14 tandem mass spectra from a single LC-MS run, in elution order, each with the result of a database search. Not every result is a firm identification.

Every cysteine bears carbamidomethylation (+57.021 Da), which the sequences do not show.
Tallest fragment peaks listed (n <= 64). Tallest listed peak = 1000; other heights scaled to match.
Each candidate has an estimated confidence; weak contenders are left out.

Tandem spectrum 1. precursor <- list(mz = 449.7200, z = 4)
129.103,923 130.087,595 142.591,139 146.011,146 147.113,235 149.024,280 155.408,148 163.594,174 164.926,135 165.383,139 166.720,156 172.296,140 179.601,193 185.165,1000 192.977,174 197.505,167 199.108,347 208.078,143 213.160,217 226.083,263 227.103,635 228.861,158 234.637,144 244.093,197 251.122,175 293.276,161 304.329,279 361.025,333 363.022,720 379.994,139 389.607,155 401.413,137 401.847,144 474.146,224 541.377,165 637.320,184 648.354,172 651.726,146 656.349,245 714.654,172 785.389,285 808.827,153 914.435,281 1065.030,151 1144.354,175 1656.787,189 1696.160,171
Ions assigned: no assignments
Sequence: no reliable match

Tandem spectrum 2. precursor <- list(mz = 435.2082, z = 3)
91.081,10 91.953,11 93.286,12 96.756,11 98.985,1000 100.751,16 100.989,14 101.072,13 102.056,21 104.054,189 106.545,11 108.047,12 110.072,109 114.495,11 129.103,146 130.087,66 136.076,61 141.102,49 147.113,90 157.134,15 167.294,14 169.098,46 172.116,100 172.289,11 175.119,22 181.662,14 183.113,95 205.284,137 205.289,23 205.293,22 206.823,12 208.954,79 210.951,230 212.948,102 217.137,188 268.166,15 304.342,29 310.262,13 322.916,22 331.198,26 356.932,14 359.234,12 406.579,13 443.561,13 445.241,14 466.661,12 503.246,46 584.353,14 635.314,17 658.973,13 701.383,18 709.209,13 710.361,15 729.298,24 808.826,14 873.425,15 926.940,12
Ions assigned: 147.113 -> y1, 331.198 -> y3, 445.241 -> y4, 710.361 -> y6, 873.425 -> y7, 129.103 -> y1-H2O, 130.087 -> y1-NH3, 217.137 -> a2, 101.072 -> immonium Q, 104.054 -> immonium M, 110.072 -> immonium H, 136.076 -> immonium Y
Sequence: MLADYHQNPSK (80%); or none of these (20%)

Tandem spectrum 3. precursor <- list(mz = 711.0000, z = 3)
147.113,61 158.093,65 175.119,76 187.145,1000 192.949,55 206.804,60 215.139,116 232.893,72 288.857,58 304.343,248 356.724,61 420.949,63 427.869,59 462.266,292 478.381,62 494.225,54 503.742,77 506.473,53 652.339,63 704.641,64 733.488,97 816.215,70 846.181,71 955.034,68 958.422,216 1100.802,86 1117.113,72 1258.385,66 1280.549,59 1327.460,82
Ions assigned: no assignments
Sequence: unknown

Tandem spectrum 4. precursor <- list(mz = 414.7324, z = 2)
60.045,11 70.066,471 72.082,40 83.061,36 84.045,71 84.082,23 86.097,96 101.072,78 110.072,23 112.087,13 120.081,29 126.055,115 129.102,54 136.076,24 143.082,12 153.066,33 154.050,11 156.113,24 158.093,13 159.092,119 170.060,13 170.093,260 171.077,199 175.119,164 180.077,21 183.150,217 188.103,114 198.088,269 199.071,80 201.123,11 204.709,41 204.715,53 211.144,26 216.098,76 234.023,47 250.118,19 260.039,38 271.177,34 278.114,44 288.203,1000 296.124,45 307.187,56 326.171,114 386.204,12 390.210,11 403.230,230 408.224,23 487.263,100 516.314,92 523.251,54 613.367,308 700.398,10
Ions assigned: 175.119 -> y1, 288.203 -> y2, 403.230 -> y3, 516.314 -> y4, 613.367 -> y5, 307.187 -> y5++, 700.398 -> y6, 216.098 -> b2, 158.093 -> y1-NH3, 271.177 -> y2-NH3, 386.204 -> y3-NH3, 198.088 -> b2-H2O, 199.071 -> b2-NH3, 296.124 -> b3-NH3, 408.224 -> b4-H2O, 523.251 -> b5-H2O, 101.072 -> a1, 188.103 -> a2, 183.150 -> int PI-CO, 211.144 -> int PI, 326.171 -> int PID, 60.045 -> immonium S, 70.066 -> immonium P, 84.045 -> immonium Q-NH3, 86.097 -> immonium L/I, 112.087 -> immonium R-NH3
Sequence: QSPIDIR (98%)
Modified residues: none | Monoisotopic mass: 827.4501 Da | Mass error: +0.2 ppm

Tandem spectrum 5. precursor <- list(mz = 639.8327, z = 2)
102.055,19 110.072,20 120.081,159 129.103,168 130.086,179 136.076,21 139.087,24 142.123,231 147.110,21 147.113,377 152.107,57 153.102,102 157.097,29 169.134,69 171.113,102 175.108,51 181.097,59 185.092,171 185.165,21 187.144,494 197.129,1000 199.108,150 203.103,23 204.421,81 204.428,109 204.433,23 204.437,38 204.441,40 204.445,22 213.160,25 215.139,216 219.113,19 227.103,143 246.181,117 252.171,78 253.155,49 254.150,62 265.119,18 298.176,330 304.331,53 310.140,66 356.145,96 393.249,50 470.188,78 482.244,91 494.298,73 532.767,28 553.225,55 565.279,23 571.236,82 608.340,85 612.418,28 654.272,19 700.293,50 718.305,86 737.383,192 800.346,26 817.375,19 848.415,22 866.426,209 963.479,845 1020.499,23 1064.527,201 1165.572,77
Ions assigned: no assignments
Sequence: no peptide assigned

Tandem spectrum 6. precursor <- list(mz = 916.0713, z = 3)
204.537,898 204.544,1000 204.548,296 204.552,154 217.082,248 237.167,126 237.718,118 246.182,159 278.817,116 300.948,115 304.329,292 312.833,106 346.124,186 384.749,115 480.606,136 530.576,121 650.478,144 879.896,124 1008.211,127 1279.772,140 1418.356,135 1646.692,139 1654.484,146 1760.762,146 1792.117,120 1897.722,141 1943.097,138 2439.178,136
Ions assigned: 246.182 -> y2, 1760.762 -> y15, 217.082 -> b2, 346.124 -> b3, 1646.692 -> y14-NH3
Sequence: TDEPTEDVVPEEDEKEEEAEAEVK (60%); or none of these (40%)

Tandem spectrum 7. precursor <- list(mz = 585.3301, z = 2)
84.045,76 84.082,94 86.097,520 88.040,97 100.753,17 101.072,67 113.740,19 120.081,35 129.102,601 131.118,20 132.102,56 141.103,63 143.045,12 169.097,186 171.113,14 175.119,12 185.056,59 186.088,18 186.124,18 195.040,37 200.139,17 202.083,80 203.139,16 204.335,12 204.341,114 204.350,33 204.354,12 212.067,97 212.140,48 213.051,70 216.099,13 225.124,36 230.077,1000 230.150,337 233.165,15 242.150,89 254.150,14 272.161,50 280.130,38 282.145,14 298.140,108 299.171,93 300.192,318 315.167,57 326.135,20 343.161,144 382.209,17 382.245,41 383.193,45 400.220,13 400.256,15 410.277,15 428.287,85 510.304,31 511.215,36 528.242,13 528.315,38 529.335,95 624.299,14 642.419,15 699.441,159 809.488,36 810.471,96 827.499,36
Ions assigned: 428.287 -> y4, 699.441 -> y7, 827.499 -> y8, 343.161 -> b3, 129.102 -> y1-H2O, 410.277 -> y4-H2O, 809.488 -> y8-H2O, 810.471 -> y8-NH3, 326.135 -> b3-NH3, 200.139 -> a2, 315.167 -> a3, 254.150 -> int TAV-H2O, 272.161 -> int TAV, 400.220 -> int QTAV, 84.045 -> immonium Q-NH3, 84.082 -> immonium K-NH3, 86.097 -> immonium L/I, 88.040 -> immonium D, 101.072 -> immonium Q
Sequence: VQDQTAVPAIK (55%); or none of these (45%)

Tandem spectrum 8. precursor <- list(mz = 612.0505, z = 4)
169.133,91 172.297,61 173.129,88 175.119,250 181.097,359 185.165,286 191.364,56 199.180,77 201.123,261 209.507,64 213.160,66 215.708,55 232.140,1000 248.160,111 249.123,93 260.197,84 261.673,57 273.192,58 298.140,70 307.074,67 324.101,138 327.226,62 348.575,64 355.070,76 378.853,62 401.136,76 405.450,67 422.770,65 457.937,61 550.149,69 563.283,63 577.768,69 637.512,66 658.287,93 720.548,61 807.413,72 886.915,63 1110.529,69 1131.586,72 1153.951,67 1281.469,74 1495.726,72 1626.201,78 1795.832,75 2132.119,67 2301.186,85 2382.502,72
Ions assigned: no assignments
Sequence: not identified

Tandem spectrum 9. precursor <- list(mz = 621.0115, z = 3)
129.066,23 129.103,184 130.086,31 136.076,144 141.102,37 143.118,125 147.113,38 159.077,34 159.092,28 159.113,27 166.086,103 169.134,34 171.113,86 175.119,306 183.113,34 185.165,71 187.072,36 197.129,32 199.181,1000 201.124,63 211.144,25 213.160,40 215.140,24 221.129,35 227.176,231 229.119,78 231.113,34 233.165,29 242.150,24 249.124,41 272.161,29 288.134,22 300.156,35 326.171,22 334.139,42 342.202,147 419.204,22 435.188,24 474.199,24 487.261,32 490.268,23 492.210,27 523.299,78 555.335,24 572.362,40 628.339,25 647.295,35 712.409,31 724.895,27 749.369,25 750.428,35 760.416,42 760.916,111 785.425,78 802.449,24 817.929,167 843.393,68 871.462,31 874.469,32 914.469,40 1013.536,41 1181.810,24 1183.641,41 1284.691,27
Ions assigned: 175.119 -> y1, 572.362 -> y4, 802.449 -> y6, 724.895 -> y12++, 760.416 -> y13++, 817.929 -> y14++, 874.469 -> y15++, 227.176 -> b2, 342.202 -> b3, 555.335 -> y4-NH3, 785.425 -> y6-NH3, 914.469 -> y7-NH3, 1013.536 -> y8-NH3, 1183.641 -> y10-NH3, 1284.691 -> y11-NH3, 199.181 -> a2, 143.118 -> int GL-CO, 159.077 -> int TG, 171.113 -> int GL, 185.165 -> int LV-CO, 187.072 -> int DA, 201.124 -> int ID-CO, 213.160 -> int LV, 221.129 -> int FT-CO, 229.119 -> int ID, 231.113 -> int FT-H2O, 242.150 -> int QL, 249.124 -> int FT, 272.161 -> int TGL, 300.156 -> int IDA, 334.139 -> int DAF, 435.188 -> int DAFT
Sequence: IIDAFTGLVETEQLRR (90%)
Modified residues: none | Monoisotopic mass: 1860.0105 Da | Mass error: +1.2 ppm

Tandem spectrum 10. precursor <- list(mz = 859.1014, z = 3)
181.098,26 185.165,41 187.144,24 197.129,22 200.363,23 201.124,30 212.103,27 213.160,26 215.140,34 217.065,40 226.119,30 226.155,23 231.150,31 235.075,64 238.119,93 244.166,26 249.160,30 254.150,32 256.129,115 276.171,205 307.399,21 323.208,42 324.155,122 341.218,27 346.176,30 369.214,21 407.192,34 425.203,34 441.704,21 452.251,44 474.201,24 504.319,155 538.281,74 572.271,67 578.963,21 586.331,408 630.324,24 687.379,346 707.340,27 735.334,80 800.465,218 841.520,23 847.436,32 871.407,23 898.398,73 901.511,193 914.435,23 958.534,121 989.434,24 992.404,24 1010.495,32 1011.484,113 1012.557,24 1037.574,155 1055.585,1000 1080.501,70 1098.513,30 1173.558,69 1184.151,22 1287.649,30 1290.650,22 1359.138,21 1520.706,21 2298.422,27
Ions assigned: no assignments
Sequence: no peptide assigned

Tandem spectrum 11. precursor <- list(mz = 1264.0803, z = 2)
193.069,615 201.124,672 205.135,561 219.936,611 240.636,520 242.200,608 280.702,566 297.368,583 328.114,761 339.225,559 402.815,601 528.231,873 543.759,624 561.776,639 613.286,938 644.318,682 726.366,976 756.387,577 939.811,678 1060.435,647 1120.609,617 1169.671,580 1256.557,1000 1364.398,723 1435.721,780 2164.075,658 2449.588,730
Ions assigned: no assignments
Sequence: unidentified

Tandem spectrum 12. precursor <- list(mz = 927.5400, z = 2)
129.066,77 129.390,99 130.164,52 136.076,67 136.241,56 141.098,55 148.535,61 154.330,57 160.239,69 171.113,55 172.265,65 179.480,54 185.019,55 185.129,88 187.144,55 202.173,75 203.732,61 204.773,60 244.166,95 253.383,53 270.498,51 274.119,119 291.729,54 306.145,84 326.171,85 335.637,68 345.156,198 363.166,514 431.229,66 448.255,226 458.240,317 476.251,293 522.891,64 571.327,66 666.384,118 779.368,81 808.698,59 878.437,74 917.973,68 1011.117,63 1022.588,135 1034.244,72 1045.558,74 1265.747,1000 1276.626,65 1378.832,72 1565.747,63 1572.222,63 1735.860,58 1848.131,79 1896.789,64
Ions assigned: 244.166 -> y2, 1265.747 -> y12, 1378.832 -> y13, 171.113 -> b2, 476.251 -> b5, 458.240 -> b5-H2O, 571.327 -> b6-H2O, 448.255 -> a5, 306.145 -> int SFA, 326.171 -> int PEV, 363.166 -> int GSFA, 666.384 -> int PEVIQV
Sequence: IGSFAIPEVIQVVSGLPK (60%); or none of these (40%)

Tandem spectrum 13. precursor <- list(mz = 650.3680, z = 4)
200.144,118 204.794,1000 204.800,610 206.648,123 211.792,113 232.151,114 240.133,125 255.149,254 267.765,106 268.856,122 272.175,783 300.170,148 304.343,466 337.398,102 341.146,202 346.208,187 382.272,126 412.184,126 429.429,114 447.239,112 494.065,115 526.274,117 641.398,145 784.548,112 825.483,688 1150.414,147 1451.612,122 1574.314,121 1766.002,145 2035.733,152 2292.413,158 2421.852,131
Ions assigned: no assignments
Sequence: no peptide assigned

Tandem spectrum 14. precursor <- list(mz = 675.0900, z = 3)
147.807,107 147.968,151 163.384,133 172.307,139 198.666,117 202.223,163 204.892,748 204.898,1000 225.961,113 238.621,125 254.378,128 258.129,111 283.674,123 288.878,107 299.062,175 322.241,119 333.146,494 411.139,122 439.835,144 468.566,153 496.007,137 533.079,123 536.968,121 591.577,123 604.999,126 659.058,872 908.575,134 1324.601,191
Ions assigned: 908.575 -> y8
Sequence: AILLTKPLQHHIIVTIGR (40%); or none of these (60%)

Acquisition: enzyme=trypsin. Instrument = Q Exactive.